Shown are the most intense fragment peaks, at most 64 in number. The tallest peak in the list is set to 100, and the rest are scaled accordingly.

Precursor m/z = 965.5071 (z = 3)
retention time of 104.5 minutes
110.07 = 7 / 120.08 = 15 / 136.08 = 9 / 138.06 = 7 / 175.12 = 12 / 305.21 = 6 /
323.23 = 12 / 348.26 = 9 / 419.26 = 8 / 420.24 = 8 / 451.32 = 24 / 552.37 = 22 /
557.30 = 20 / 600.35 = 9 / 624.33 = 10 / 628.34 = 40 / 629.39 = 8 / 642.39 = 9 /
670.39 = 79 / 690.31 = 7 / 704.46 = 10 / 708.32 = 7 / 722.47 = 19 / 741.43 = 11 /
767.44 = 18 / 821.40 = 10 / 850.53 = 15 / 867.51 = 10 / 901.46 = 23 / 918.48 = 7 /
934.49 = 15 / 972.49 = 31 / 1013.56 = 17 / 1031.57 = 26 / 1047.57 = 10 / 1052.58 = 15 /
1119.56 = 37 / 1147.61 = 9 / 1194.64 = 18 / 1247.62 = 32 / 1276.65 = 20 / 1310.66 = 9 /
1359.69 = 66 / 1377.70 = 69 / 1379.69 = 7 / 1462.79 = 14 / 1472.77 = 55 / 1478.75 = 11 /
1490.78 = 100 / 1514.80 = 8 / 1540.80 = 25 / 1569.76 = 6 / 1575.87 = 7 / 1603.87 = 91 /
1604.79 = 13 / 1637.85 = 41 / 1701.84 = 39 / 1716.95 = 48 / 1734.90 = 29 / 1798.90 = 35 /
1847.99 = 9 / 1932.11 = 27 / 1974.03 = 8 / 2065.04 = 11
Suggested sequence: [TMTpro]-NPLSDSLYDC[Carbamidomethyl]VFTVEGAGLTK[TMTpro], probability 0.90
Modifications: a TMTpro tag on the N-terminus, carbamidomethylation on C10 and a TMTpro tag on K21 | Chemical formula: C116[13C]14H206N26[15N]4O41S | Matched intensity: 16% | Bonds covered: 9 of 20 | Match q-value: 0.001 | Protein match: Protein-glutamine gamma-glutamyltransferase 2 (Tgm2, Q9WVJ6) | Protein positions: 610-630 | Taxon: Rattus norvegicus | Precursor neutral mass: 2893.499 Da | Residues the ladder does not order: P2-L3, S4-S6, D9-E15, G16-A17, G18-L19
Peak identities: 1031.57 -> b7; 451.32 -> y1; 901.46 -> b6-NH3; 552.37 -> y2; 722.47 -> y4; 1194.64 -> b8; 1013.56 -> b7-H2O; 850.53 -> y6; 120.08 -> imm. F; 704.46 -> y4-H2O; 136.08 -> imm. Y; 419.26 -> b1; 629.39 -> b3; 918.48 -> b6; 305.21 -> whole tag

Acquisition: organism=Rattus norvegicus. The sample: material: hippocampus; time: young adult (8 weeks old at start); tmt mix: ethanol gavage and water gavage rats; fraction: 4. Enzyme used for proteolysis: trypsin. MS/MS acquired on Q Exactive HF.